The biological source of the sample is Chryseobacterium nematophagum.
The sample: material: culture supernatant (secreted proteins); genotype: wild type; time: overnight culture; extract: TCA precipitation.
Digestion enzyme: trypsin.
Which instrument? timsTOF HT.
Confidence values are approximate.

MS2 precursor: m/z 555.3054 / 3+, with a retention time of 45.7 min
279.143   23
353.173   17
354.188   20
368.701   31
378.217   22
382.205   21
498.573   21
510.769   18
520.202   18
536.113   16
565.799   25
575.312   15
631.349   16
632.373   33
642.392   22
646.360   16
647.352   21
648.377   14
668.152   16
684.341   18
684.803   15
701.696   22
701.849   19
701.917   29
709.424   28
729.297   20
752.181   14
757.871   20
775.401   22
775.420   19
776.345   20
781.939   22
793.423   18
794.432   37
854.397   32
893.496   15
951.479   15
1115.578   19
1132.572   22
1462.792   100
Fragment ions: {"646.360": "y6", "793.423": "y7 +F", "510.769": "y9++ +QV", "631.349": "y11++ +LQ", "781.939": "y14++ +TSI", "775.401": "y7-H2O", "565.799": "y10-H2O++"}
Best candidate: TTSILQQVFGAQDKK
Estimated probability: 0.90
Calculated mass: 1662.8941 Da
Precursor error: +0.2 ppm
Explained intensity: 15%
Cleavages seen: 5 of 14
Neutral mass: 1662.894 Da
Residues whose order the peaks leave open: T2-I4, L5-Q6, Q7-V8, G10-K15